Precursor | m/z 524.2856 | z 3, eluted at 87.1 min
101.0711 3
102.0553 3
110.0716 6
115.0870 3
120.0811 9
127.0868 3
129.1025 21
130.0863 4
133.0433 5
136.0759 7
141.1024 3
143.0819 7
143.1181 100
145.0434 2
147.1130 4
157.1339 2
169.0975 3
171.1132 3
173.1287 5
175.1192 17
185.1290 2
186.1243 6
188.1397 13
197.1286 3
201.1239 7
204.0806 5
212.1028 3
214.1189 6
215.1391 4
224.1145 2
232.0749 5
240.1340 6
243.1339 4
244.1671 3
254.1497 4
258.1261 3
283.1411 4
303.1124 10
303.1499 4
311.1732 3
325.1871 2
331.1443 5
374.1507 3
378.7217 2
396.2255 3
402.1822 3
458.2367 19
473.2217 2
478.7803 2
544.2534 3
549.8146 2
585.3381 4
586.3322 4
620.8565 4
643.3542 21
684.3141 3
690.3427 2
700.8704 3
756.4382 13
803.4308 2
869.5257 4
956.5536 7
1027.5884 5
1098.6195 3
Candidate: [Carbamidomethyl]-LC[Carbamidomethyl]AAAASILGKPADR
Certainty: 0.85
Calculated mass: 1569.8297 Da
Intensity explained: 70%
Backbone bonds with an ion: 12 of 14
Neutral mass: 1569.835 Da
Assigned peaks: 143.1181 is a1; 643.3542 is y6; 458.2367 is y4; 175.1192 is y1; 756.4382 is y7; 303.1124 is int(C[Carbamidomethyl]AA); 956.5536 is y9; 143.0819 is int(AA); 201.1239 is int(SI); 186.1243 is int(GK); 214.1189 is int(AAA); 133.0433 is imm C(cam); 232.0749 is int(C[Carbamidomethyl]A); 1027.5884 is y10; 331.1443 is b2; 173.1287 is int(SI-CO); 204.0806 is int(C[Carbamidomethyl]A-CO); 620.8565 is y13++; 303.1499 is a2; 586.3322 is y5; 585.3381 is y12++; 869.5257 is y8; 115.0870 is int(AA-CO); 700.8704 is y14++; 684.3141 is b7-H2O; 374.1507 is int(C[Carbamidomethyl]AAA); 402.1822 is b3; 169.0975 is int(PA); 1098.6195 is y11; 171.1132 is b1; 544.2534 is b5; 141.1024 is int(PA-CO); 473.2217 is b4; 549.8146 is y11++; 378.7217 is y7++; 478.7803 is y9++

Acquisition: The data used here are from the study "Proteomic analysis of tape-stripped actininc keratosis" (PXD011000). Derived from Homo sapiens. Sample conditions: material: skin stratum corneum (tape strip); clinical group: actinic keratosis lesion. The sample was digested using trypsin. Fragmentation was carried out by HCD, with Q Exactive as the instrument.